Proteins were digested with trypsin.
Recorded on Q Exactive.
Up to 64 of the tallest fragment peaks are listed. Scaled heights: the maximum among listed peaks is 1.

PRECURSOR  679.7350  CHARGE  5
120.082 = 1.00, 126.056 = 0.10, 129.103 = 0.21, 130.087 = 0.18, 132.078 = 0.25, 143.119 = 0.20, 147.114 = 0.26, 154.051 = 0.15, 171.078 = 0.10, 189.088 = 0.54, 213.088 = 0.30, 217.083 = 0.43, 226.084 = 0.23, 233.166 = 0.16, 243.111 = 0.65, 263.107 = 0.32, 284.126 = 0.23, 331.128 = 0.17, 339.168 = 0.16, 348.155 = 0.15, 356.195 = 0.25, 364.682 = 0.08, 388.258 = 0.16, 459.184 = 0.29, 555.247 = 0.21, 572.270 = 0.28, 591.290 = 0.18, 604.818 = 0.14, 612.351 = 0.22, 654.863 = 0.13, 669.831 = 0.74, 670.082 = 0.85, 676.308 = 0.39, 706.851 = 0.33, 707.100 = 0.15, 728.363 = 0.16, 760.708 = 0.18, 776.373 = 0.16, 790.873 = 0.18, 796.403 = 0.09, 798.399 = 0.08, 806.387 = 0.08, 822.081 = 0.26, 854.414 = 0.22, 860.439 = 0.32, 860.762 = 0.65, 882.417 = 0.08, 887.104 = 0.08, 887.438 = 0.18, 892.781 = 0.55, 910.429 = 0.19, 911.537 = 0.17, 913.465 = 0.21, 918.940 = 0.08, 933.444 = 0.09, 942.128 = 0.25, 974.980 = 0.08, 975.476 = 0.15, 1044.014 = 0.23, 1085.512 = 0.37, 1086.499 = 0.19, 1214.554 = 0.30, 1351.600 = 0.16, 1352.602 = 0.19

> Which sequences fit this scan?
SENQLFPDAIGHHIQGVTVHEGDWDSHGAIK
Estimated probability: 99%

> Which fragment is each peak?
120.082 [imm F]; 243.111 [int NQ]; 892.781 [y25^3]; 189.088 [a2]; 217.083 [b2]; 676.308 [y12^2]; 1085.512 [y10]; 213.088 [int PD]; 1214.554 [y11]; 459.184 [b4]; 572.270 [b5]; 822.081 [y23^3]; 147.114 [y1]; 356.195 [int NQL]; 284.126 [int PDA]; 612.351 [y6]; 854.414 [y16^2]; 913.465 [y8]; 555.247 [b5-17]; 129.103 [y1-18]; 1352.602 [y12+i]; 591.290 [int PDAIGH]; 130.087 [y1-17]; 760.708 [y21^3]; 331.128 [b3]; 1351.600 [y12]; 388.258 [y4]; 776.373 [y14^2]; 975.476 [y18^2+i]; 974.980 [y18^2]; 798.399 [y22^3]

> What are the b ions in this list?
b2, b3, b4 and b5.

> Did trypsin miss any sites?
There are none.

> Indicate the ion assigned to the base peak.
At m/z 120.082: imm F, corresponding to the immonium ion of phenylalanine.

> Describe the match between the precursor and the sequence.
The deviation from the calculated m/z of 679.7298 is +7.6 ppm.